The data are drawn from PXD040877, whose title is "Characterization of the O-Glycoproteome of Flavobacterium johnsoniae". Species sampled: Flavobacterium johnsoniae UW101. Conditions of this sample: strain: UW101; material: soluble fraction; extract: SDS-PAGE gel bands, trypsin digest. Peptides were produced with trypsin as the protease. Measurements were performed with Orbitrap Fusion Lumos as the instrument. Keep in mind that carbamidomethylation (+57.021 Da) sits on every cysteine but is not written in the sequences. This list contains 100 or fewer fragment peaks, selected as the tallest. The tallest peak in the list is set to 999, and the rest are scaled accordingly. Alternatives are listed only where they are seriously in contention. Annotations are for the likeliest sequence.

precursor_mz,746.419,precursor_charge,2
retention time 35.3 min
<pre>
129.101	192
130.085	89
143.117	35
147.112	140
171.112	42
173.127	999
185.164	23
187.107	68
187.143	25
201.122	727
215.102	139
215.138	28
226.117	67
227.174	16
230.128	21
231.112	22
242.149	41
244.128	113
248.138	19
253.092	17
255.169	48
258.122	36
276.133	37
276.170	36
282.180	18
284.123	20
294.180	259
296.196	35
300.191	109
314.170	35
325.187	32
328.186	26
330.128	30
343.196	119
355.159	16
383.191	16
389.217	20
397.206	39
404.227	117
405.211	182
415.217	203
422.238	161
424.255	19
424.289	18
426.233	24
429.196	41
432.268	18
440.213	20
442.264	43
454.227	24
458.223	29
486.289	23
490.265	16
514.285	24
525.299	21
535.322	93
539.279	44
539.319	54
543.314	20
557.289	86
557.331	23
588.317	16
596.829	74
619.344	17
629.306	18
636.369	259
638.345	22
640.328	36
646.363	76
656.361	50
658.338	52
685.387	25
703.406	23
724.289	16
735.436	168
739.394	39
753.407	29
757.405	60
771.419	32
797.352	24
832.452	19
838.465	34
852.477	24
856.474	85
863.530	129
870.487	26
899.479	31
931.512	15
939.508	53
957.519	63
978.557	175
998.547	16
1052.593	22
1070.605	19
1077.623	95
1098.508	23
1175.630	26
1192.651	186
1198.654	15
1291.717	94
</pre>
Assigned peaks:
- 147.112: y1 +K
- 294.180: y2 +F
- 422.238: y3 +Q
- 535.322: y4 +I
- 636.369: y5 +T
- 735.436: y6 +V
- 863.530: y7 +K
- 432.268: y7++
- 978.557: y8 +D
- 1077.623: y9 +V
- 539.319: y9++
- 1192.651: y10 +D
- 596.829: y10++
- 1291.717: y11 +V
- 646.363: y11++
- 201.122: b2 +SL
- 300.191: b3 +V
- 415.217: b4 +D
- 514.285: b5 +V
- 629.306: b6 +D
- 757.405: b7 +K
- 856.474: b8 +V
- 957.519: b9 +T
- 1070.605: b10 +I
- 1198.654: b11 +Q
- 129.101: y1-H2O
- 130.085: y1-NH3
- 276.170: y2-H2O
- 404.227: y3-H2O
- 405.211: y3-NH3
- 619.344: y5-NH3
- 1175.630: y10-NH3
- 588.317: y10-NH3++
- 282.180: b3-H2O
- 397.206: b4-H2O
- 739.394: b7-H2O
- 838.465: b8-H2O
- 939.508: b9-H2O
- 1052.593: b10-H2O
- 173.127: a2
- 486.289: a5
- 187.107: internal VD-CO
- 187.143: internal TI-CO
- 215.102: internal VD
- 215.138: internal TI
- 242.149: internal IQ
- 244.128: internal DK
- 248.138: internal QF-CO
- 276.133: internal QF
- 314.170: internal VDV
- 328.186: internal LVD
- 330.128: internal DVD
- 343.196: internal VDK
- 389.217: internal IQF
- 429.196: internal VDVD
- 442.264: internal VDKV
- 458.223: internal DVDK
- 490.265: internal TIQF
Best match: SLVDVDKVTIQFK (firm, 99%)
Calculated monoisotopic mass: 1490.8344 Da | Intensity explained: 83% | Cleavages seen: 11 of 12 | From protein: Mutarotase (Fjoh_4705, A5FAR8) | Residues: 106-118 | Precursor neutral mass: 1490.823 Da